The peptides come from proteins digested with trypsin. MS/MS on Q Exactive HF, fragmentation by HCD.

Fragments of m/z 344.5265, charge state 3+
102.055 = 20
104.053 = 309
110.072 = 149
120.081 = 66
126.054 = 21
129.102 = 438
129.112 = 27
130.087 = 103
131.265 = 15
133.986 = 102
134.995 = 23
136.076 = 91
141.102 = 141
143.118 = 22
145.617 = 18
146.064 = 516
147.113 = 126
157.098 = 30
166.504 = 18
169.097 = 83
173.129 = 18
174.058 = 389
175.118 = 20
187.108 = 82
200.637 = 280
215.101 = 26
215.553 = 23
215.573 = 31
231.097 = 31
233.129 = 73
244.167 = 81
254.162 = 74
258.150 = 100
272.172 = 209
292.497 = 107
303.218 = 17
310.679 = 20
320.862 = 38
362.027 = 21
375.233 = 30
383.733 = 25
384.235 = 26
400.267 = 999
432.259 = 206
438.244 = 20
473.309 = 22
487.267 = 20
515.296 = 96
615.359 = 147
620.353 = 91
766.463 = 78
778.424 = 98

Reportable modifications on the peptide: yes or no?
Nope.

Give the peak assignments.
129.102  a2
129.112  imm. R
130.087  y1-NH3
136.076  imm. Y
147.113  y1
157.098  b2
200.637  y3++
244.167  y2
254.162  RP internal
292.497  y7+++
400.267  y3
438.244  y7++
615.359  y5
778.424  y6

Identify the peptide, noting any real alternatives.
#1 GVPYSQRPK (prob. 99%)